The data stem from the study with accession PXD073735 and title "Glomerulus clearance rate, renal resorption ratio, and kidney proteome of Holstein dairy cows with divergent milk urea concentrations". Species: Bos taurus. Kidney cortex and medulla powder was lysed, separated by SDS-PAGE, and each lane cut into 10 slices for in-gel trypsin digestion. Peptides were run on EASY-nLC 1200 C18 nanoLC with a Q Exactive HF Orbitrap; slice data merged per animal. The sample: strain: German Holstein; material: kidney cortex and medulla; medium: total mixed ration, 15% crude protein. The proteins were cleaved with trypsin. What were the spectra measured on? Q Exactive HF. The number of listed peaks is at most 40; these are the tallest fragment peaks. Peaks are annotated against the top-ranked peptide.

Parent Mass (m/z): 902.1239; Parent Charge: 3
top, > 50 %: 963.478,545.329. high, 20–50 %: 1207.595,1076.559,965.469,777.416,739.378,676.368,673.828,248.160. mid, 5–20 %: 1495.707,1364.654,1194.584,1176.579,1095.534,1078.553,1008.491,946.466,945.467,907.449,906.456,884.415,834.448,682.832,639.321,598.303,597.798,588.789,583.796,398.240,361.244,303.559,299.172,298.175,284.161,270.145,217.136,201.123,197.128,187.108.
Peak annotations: 248.160: y2, 361.244: y3, 545.329: y5, 676.368: y6, 777.416: y7, 299.172: b3, 398.240: b4, 834.448: b8, 1008.491: b9, 1095.534: b10, 1194.584: b11, 597.798: b11++, 1176.579: b11-H2O, 588.789: b11-H2O++, 639.321: b12-H2O++, 1364.654: b13-H2O, 682.832: b13-H2O++, 739.378: b14-H2O++, 187.108: int. SV, 201.123: int. VT, 298.175: int. PSI, 598.303: b11++ M+1
Best candidate: GLQVVEHAC[Propionamide]SVTSLM[Oxidation]LGDTMPSITK (confidence 55%) / GLQVVEHAC[Propionamide]SVTSLMLGDTM[Oxidation]PSITK (confidence 35%)
Localization is not certain.
From protein: Methylmalonate-semialdehyde/malonate-semialdehyde dehydrogenase [acylating], mitochondrial (ALDH6A1, Q07536) | Neutral mass: 2703.350 Da